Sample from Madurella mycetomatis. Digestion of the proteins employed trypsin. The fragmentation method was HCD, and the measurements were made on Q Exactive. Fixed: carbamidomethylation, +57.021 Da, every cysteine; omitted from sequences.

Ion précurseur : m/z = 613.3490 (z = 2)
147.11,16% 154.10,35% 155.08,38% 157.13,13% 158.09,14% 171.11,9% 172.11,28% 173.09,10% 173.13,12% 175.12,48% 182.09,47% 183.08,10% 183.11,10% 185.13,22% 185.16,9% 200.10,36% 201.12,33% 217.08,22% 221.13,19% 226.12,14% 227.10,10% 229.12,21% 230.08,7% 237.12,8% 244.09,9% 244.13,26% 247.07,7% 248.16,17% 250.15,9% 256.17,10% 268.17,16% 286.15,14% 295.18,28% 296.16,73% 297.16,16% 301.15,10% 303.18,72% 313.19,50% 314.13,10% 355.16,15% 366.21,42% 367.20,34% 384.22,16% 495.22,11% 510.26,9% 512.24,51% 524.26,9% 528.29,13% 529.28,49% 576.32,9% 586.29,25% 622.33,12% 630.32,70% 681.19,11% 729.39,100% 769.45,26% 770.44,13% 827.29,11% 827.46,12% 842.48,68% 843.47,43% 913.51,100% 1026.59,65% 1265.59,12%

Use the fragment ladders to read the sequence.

With m/z 613.3490 and charge 2+, the precursor has a neutral mass of 1224.683 Da.

Starting from water plus a proton (19.018), the y series reads from the C-terminus:
y1 175.12: +156.10 = R
y2 303.18: +128.06 = Q
y4 529.28: +226.10 = a gap (could be E + P, in either order)
y5 630.32: +101.04 = T
y6 729.39: +99.07 = V
y7 842.48: +113.09 = L/I
y8 913.51: +71.03 = A
y9 1026.59: +113.08 = L/I
MH+ exceeds the last y ion by 199.10, corresponding to a gap (could be A + Q, in either order)

The b series is read from the N-terminus and starts from a proton (1.007):
b2 200.10: +199.09 = a gap (could be A + Q, in either order)
b3 313.19: +113.09 = L/I
b4 384.22: +71.03 = A

From these steps alone: [199.09 Da]LALVT[226.10 Da]QR. Read L as L or I.

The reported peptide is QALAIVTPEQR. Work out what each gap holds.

- QA: calculated 199.096, observed 199.09
- PE: calculated 226.095, observed 226.10
Its calculated mass is 1224.683 Da, and the precursor gives 1224.683.

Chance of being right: 99%
Peak labels: 729.39: y6, 913.51: y8, 296.16: b3-17, 303.18: y2, 630.32: y5, 842.48: y7, 1026.59: y9, 512.24: y4-17, 313.19: b3, 529.28: y4, 175.12: y1, 182.09: b2-18, 366.21: b4-18, 200.10: b2, 367.20: b4-17, 201.12: internal VT, 295.18: b3-18, 172.11: a2, 185.13: internal AL, 384.22: b4, 355.16: internal PEQ, 286.15: y2-17, 158.09: y1-17, 157.13: internal AL-28, 173.13: internal VT-28, 183.08: b2-17, 227.10: internal PE, 256.17: internal ALA, 183.11: internal VT-18